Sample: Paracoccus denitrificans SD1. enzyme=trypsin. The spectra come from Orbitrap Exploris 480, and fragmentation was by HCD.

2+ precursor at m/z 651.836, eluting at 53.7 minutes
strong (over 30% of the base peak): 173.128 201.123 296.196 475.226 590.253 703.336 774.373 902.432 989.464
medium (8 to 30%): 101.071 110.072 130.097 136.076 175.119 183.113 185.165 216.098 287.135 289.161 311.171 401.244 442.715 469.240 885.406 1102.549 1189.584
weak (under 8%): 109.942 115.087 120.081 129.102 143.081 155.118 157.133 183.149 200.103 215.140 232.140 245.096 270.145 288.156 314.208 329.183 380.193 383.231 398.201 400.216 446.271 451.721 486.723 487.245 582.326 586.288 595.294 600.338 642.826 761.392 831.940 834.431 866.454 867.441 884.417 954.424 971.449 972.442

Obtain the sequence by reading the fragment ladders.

The precursor ion at m/z 651.836 carries charge 2+, so its neutral mass is 1301.657 Da.

For the y series, read from the C-terminus and start from water plus a proton (19.018):
y1 175.119: +156.101 = R
y2 232.140: +57.021 = G
y3 289.161: +57.021 = G
y(n) 475.226: +186.065 = a gap consistent with W, or A + D, or E + G
y(n) 590.253: +115.027 = D
y(n) 703.336: +113.083 = L/I
y(n) 774.373: +71.037 = A
y(n) 902.432: +128.059 = Q
y(n) 989.464: +87.032 = S
y(n) 1102.549: +113.085 = L/I
y(n) 1189.584: +87.035 = S
Final y -> MH+: 113.08 = L/I

b ladder from the N-terminus, baseline proton = 1.007:
b2 201.123: +200.116 = a gap consistent with L/I + S, or T + V
b3 314.208: +113.085 = L/I
b4 401.244: +87.036 = S
b6 600.338: +199.094 = a gap consistent with A + Q

These steps get as far as LSLSQALD<186.065>GGR, leaving the gaps open. I and L are not distinguished.

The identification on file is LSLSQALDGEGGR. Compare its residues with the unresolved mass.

- GE: calculated 186.064, observed 186.065
Its calculated mass is 1301.658 Da, and the precursor gives 1301.657.

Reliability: confident, 99%
Marked peaks:
ion	m/z
imm Q	101.071
a2	173.128
y1	175.119
b2-H2O	183.113
internal QA	200.103
b2	201.123
internal SQ	216.098
y2	232.140
internal SLS-H2O	270.145
internal SQA	287.135
internal SLS	288.156
y3	289.161
b3-H2O	296.196
internal LSQ-H2O	311.171
b3	314.208
internal LSQ	329.183
b4-H2O	383.231
internal LSQA	400.216
b4	401.244
y9-H2O++	442.715
y9++	451.721
y5	475.226
y10-NH3++	486.723
b6-H2O	582.326
y12-H2O++	586.288
y6	590.253
y12++	595.294
b6	600.338
precursor-H2O++	642.826
y7	703.336
y8	774.373
y9-H2O	884.417
y9-NH3	885.406
y9	902.432
y10-H2O	971.449
y10-NH3	972.442
y10	989.464
y11	1102.549
y12	1189.584